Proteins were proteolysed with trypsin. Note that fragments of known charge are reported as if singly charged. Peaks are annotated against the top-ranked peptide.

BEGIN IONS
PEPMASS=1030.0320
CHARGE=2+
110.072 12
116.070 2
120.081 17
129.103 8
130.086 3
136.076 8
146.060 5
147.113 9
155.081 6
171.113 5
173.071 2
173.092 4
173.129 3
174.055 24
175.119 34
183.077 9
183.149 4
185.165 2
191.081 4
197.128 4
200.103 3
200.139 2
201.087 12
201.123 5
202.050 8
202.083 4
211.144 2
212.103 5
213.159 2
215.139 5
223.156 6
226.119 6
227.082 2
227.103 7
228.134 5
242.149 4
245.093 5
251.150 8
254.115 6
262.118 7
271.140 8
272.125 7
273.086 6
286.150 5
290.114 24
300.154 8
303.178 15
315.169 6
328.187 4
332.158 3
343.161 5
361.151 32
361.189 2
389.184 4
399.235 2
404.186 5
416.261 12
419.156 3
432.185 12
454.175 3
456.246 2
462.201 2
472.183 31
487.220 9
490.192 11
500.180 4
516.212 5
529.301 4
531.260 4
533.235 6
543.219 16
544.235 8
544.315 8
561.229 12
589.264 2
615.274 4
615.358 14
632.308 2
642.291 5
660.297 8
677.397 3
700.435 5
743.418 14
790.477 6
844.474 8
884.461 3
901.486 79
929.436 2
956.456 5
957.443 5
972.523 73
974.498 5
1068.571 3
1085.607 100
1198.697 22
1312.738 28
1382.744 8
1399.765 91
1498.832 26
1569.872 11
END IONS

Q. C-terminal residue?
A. Arginine, written R.

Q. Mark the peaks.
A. 175.119: y1, 303.178: y2, 416.261: y3, 544.315: y4, 615.358: y5, 743.418: y6, 844.474: y7, 901.486: y8, 972.523: y9, 1085.607: y10, 1198.697: y11, 1312.738: y12, 1399.765: y13, 1498.832: y14, 1569.872: y15, 201.087: b2, 272.125: b3, 490.192: b4, 561.229: b5, 660.297: b6, 286.150: y2-NH3, 399.235: y3-NH3, 884.461: y8-NH3, 1068.571: y10-NH3, 1382.744: y13-NH3, 183.077: b2-H2O, 254.115: b3-H2O, 472.183: b4-H2O, 543.219: b5-H2O, 642.291: b6-H2O, 956.456: b9-H2O, 173.092: a2, 462.201: a4, 533.235: a5, 632.308: a6, 171.113: int. AV, 200.103: int. QA, 200.139: int. NI-CO, 202.083: int. SN, 228.134: int. NI, 242.149: int. QI, 262.118: int. AW[+31.9898]-CO, 290.114: int. AW[+31.9898], 315.169: int. SNI, 361.151: int. AAW[+31.9898], 389.184: int. W[+31.9898]AV, 432.185: int. AAW[+31.9898]A

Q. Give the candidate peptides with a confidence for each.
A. EAAW[+31.9898]AVSNILAGTQAQIQR (0.90)

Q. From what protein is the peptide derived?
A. Importin subunit alpha (LOC118280503, A0A2H1VR97, Spodoptera frugiperda), residues 338 to 356.

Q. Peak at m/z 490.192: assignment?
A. Peak m/z 490.192 -> b4: the first 4 residues (EAAW), charge 1+.